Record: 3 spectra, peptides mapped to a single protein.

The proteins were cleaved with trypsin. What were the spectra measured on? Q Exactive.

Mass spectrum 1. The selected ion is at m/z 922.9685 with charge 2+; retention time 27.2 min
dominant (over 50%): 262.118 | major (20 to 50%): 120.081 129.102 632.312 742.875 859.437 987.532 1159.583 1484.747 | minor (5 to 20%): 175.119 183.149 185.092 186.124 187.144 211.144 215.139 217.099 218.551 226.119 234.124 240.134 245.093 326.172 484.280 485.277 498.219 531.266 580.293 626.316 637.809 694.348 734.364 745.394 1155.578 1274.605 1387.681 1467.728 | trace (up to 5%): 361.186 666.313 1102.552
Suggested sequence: FNVPLDGDKNITNNQR (99%)
Identified fragments: 175.119 y1, 531.266 y4, 632.312 y5, 745.394 y6, 859.437 y7, 987.532 y8, 1102.552 y9, 1159.583 y10, 580.293 y10^2, 1274.605 y11, 637.809 y11^2, 1387.681 y12, 694.348 y12^2, 1484.747 y13, 742.875 y13^2, 262.118 b2, 361.186 b3, 1467.728 y13-NH3, 734.364 y13-NH3^2, 245.093 b2-NH3, 234.124 a2, 183.149 PL-CO internal, 187.144 IT-CO internal, 211.144 PL internal, 215.139 IT internal, 326.172 PLD internal, 498.219 PLDGD internal, 626.316 PLDGDK internal, 120.081 imm. F

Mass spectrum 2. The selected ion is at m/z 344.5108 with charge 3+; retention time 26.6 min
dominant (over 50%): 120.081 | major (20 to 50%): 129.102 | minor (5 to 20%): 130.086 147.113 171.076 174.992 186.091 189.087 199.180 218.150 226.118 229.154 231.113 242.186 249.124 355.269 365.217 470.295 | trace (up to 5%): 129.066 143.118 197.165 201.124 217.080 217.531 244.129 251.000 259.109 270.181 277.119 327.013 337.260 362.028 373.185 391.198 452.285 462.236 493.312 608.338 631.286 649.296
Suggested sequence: FEFDKFAK (99%)
Identified fragments: 147.113 y1, 218.150 y2, 365.217 y3, 493.312 y4, 608.338 y5, 277.119 b2, 129.102 y1-H2O, 130.086 y1-NH3, 201.124 y2-NH3, 259.109 b2-H2O, 649.296 b5-H2O, 249.124 a2, 244.129 DK internal, 391.198 FDK internal, 462.236 DKFA internal, 120.081 imm. F

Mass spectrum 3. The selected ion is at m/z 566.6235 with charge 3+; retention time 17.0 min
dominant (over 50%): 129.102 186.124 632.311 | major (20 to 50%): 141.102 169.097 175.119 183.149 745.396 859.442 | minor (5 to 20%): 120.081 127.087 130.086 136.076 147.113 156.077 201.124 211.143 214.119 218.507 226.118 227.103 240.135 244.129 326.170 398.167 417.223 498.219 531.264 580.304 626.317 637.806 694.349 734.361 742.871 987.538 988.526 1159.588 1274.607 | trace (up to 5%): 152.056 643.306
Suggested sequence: NVPLDGDKNITNNQR (99%)
Identified fragments: 175.119 y1, 417.223 y3, 531.264 y4, 632.311 y5, 745.396 y6, 859.442 y7, 987.538 y8, 1159.588 y10, 580.304 y10^2, 1274.607 y11, 637.806 y11^2, 694.349 y12^2, 742.871 y13^2, 214.119 b2, 734.361 y13-NH3^2, 186.124 a2, 183.149 PL-CO internal, 211.143 PL internal, 244.129 DK internal, 326.170 PLD internal, 498.219 PLDGD internal, 626.317 PLDGDK internal

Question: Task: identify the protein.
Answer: Phosphoglycerate kinase (AA0117_g309, A0A177DQW9, Alternaria alternata).

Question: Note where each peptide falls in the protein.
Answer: FNVPLDGDKNITNNQR (25-40), NVPLDGDKNITNNQR (26-40), FEFDKFAK (343-350).

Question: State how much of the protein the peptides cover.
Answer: The coverage comes to 24 of 417 residues, or 6%.